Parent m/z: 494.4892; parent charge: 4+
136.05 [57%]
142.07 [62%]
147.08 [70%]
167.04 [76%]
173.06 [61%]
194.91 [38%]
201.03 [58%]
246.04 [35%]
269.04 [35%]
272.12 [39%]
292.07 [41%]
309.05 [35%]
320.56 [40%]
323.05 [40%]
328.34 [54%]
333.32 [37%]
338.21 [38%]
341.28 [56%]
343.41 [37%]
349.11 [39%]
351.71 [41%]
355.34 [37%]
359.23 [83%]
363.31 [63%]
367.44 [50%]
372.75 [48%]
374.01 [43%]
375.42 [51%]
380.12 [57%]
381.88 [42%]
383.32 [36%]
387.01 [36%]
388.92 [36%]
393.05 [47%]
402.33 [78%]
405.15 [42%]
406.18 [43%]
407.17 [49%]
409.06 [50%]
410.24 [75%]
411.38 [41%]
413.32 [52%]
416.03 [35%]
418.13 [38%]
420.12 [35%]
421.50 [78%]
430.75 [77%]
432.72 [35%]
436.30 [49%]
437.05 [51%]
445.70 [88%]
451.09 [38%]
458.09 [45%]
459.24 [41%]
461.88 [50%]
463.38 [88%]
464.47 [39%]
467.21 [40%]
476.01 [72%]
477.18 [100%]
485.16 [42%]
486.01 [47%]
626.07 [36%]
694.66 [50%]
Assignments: 246.04 y2 +AR, 359.23 y3 +L, 626.07 y12(2+), 694.66 y13(2+) +H
Sequence: LS(ph)PPLHMATGAGEHHLAR
Assignment confidence: 0.90
Other contenders: LSPPLHMAT(ph)GAGEHHLAR (0.05)
Modifications: phosphorylation on S2
Chemical formula: C82H132N27O26PS
Monoisotopic mass: 1973.9295 Da
Precursor error: -0.9 ppm
Matched intensity: 6%
Bond coverage: 4 of 17
Species: Mus musculus
Measured neutral mass: 1973.928 Da
Residues the ladder does not order: L1-L5, M7-H15, A17-R18

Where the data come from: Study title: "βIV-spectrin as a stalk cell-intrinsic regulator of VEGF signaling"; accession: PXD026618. The biological source of the sample is Mus musculus. Conditions of this sample: material: endothelial cells; extract: phosphopeptide enrichment, Fe-NTA. Measured on Orbitrap Fusion Lumos. Fragment masses are of low resolution, good to about 0.5 m/z.